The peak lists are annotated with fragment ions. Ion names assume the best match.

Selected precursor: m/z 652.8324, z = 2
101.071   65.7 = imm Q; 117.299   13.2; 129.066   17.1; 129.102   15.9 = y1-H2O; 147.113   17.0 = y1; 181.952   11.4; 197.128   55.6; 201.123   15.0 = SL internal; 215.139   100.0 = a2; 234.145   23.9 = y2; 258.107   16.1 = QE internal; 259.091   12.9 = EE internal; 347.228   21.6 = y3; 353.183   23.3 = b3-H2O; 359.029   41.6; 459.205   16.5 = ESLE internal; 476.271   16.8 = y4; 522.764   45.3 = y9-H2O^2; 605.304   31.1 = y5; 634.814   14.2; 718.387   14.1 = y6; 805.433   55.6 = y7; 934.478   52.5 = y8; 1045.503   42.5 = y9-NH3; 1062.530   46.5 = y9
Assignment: EIQESLEELSK 99%
PTMs: none
Monoisotopic mass: 1303.6507 Da
Mass error: -0.4 ppm
Share of listed intensity explained: 81%
Backbone bonds with an ion: 9 of 10
From protein: ABC-type transport system, multidrug-family ATP-binding/permease protein (CD630_10840, Q18AT8)
Residues: 506-516
Taxon: Clostridioides difficile
Neutral mass: 1303.650 Da

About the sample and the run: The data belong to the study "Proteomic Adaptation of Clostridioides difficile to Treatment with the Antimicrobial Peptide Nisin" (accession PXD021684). The sample was sourced from Clostridioides difficile 630. Recorded for this sample: strain: 630Δerm; genotype: wild type; material: cells; medium: brain heart infusion; treatment: none (control, before nisin); time: 0 min; extract: membrane fraction; method: Q Exactive, top10 DDA. Protease for the digest: trypsin. Fragmentation was done with HCD.